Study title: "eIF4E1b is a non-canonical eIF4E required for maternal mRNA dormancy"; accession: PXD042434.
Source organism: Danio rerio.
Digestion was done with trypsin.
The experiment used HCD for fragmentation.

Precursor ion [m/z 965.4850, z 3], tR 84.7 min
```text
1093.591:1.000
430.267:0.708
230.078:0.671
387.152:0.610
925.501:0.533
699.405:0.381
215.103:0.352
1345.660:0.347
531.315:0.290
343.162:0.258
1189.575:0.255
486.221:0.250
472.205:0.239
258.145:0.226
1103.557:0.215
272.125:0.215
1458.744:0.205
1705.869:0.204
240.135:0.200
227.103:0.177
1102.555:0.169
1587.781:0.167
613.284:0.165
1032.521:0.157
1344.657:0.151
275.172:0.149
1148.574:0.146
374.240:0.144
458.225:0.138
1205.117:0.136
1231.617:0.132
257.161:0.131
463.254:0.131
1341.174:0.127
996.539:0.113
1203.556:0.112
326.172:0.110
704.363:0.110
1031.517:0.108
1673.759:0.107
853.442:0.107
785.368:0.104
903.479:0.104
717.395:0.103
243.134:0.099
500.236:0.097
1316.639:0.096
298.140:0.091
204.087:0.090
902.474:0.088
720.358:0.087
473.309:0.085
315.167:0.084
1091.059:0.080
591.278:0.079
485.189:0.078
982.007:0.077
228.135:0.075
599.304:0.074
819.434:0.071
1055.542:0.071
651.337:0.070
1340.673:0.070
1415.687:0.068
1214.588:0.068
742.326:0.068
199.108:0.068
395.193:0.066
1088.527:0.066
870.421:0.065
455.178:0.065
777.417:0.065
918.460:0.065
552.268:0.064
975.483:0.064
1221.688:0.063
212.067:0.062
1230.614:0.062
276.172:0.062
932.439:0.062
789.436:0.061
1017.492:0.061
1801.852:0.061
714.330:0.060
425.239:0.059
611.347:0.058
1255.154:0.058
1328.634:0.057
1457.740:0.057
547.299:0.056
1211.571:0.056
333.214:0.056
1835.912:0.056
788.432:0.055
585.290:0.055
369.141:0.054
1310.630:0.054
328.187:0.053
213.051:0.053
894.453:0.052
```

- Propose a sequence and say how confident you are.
  DVGDVLDAFKEPEEEKPAPEPEVVQK
Assignment confidence: 0.99

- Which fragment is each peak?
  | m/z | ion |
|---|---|
| 199.108 | int(EP-CO) |
| 215.103 | b2 |
| 227.103 | int(EP) |
| 228.135 | int(VQ) |
| 257.161 | y2-H2O |
| 258.145 | y2-NH3 |
| 272.125 | b3 |
| 275.172 | y2 |
| 276.172 | int(FK) |
| 298.140 | int(APE) |
| 326.172 | int(PEV) |
| 328.187 | int(DVL) |
| 369.141 | b4-H2O |
| 374.240 | y3 |
| 387.152 | b4 |
| 395.193 | int(PAPE) |
| 425.239 | int(PEVV) |
| 458.225 | a5 |
| 463.254 | y8^2+ |
| 473.309 | y4 |
| 485.189 | int(EPEE) |
| 486.221 | b5 |
| 547.299 | y10^2+ |
| 552.268 | int(PEPEV) |
| 599.304 | b6 |
| 611.347 | y11^2+ |
| 613.284 | int(PEEEK) |
| 651.337 | int(PEPEVV) |
| 699.405 | y6 |
| 714.330 | b7 |
| 785.368 | b8 |
| 853.442 | y15^2+ |
| 925.501 | y8 |
| 932.439 | b9 |
| 982.007 | y17^2+ |
| 996.539 | y9 |
| 1055.542 | y18^2+ |
| 1091.059 | y19^2+ |
| 1093.591 | y10 |
| 1148.574 | y20^2+ |
| 1189.575 | b11 |
| 1205.117 | y21^2+ |
| 1211.571 | b22^2+ |
| 1221.688 | y11 |
| 1310.630 | b24^2+ |
| 1340.673 | y24^2+ |
| 1341.174 | y24^2+ isotope |
| 1673.759 | b15 |
| 1705.869 | y15 |
| 1801.852 | b16 |
Looks chimeric with: DNIELNQAENAWTPSVK/2 at m/z 964.97, with b2 230.078, y3 333.214, b3 343.162, y4 430.267, b4 472.205, y5 531.315, b5 585.290, y6 717.395, y7 788.432, y8 902.474, y9 1031.517, y10 1102.555, y11 1230.614, y12 1344.657, y13 1457.740